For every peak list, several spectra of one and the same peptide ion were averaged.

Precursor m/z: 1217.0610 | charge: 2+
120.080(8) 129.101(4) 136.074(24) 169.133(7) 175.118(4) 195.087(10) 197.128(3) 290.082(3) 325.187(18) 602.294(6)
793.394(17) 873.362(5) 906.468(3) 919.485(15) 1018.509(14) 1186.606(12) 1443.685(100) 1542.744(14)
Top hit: EC(cam)PVQNYVPC(cam)PAPQPVQMYR - fairly confident
Chemical formula: C106H161N29O31S3; Matched intensity: 85%; Bond coverage: 7 of 19; From protein: Keratinocyte proline-rich protein (KPRP, Q5T749); Location: 147-166; Order taken from the database: E1-C2, P3-Y7, P9-C10, P11-A12, P13-Q14, P15-Y19
Ions assigned:
| m/z | ion |
|---|---|
| 175.118 | y1 |
| 793.394 | y6 |
| 1018.509 | y8 |
| 1186.606 | y10 |
| 1443.685 | y12 |
| 1542.744 | y13 |
| 290.082 | b2 |
| 873.362 | b7-H2O |
| 169.133 | PV-CO internal |
| 197.128 | PV internal |
| 325.187 | PVQ internal |
| 602.294 | PVQNY internal |
| 136.074 | immonium Y |

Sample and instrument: Source organism: Homo sapiens. Ion dissociation was performed by HCD.